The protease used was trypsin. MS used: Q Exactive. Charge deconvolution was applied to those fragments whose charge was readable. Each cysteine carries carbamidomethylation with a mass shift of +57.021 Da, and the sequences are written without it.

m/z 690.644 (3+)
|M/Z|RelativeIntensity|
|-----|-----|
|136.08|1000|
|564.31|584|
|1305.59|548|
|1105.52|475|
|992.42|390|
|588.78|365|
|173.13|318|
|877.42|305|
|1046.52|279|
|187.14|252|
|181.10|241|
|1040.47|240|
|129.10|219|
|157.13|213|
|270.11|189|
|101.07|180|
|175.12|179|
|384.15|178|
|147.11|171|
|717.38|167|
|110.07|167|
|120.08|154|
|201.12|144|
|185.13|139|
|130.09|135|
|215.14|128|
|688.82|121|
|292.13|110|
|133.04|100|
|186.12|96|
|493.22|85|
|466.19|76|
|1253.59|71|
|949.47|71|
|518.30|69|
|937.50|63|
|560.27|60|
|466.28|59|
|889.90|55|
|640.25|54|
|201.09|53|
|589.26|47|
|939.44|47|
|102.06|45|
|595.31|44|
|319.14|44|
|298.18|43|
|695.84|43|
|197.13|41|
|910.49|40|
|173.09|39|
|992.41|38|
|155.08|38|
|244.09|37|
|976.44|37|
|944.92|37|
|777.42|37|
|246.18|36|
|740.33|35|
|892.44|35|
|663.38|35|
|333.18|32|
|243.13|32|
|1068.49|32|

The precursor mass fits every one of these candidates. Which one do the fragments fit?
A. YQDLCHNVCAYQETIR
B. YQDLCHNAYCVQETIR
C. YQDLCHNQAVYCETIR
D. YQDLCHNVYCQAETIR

D

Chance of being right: 0.99
Annotated peaks: 175.12 is y1 | 518.30 is y4 | 717.38 is y6 | 877.42 is y7 | 1040.47 is y8 | 1253.59 is y10 | 695.84 is y11^2 | 889.90 is y14^2 | 292.13 is b2 | 466.19 is b7^2 | 186.12 is y3-18^2 | 944.92 is y15-18^2 | 101.07 is Imm-Q | 102.06 is Imm-E | 110.07 is Imm-H | 133.04 is Imm-C(cam) | 136.08 is Imm-Y